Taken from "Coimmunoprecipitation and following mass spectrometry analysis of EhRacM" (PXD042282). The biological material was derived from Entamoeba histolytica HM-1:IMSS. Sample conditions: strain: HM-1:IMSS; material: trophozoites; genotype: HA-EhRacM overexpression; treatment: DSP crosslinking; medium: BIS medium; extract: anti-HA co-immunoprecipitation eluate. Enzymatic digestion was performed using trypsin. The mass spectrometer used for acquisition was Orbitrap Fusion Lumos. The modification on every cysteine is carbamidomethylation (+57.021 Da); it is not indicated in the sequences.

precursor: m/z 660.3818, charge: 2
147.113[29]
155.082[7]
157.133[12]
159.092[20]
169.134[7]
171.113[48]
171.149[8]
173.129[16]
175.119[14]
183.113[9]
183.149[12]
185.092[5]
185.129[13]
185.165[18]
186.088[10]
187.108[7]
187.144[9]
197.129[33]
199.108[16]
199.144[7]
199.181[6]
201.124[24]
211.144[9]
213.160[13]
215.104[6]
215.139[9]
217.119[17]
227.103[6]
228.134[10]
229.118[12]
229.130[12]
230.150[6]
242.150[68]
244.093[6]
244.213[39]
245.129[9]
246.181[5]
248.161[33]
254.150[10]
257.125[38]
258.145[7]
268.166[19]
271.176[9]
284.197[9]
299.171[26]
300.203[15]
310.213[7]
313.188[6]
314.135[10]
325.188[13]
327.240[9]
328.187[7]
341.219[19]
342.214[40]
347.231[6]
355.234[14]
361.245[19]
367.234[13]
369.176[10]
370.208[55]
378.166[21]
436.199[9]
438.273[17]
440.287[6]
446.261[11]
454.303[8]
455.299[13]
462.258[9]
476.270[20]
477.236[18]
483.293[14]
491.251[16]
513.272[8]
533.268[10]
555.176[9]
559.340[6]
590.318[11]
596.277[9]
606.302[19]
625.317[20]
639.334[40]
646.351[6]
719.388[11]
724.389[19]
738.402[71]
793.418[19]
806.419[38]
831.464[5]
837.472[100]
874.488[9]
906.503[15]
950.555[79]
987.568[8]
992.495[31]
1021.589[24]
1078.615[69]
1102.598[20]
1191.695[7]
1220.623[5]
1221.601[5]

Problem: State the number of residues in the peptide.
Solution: Residue count: 13.

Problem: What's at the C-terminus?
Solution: Lysine, i.e. K.

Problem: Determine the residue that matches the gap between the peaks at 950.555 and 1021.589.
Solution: For a gap of 71.034, the match is alanine (A), with residue mass 71.037.

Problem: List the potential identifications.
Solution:
1. GALGAILVYDVTK | fairly confident
2. GALGALVVYDITK | doubtful

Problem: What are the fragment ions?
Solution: [(147.113, "y1"), (230.150, "y2-H2O"), (242.150, "b3"), (248.161, "y2"), (271.176, "a4"), (299.171, "b4"), (313.188, "internal ALGA"), (342.214, "a5"), (347.231, "y3"), (355.234, "internal LGAI"), (370.208, "b5"), (378.166, "internal VYD"), (455.299, "a6"), (462.258, "y4"), (477.236, "internal VYDV"), (483.293, "b6"), (491.251, "internal LVYD"), (625.317, "y5"), (724.389, "y6"), (837.472, "y7"), (950.555, "y8"), (1021.589, "y9"), (1078.615, "y10"), (1191.695, "y11")]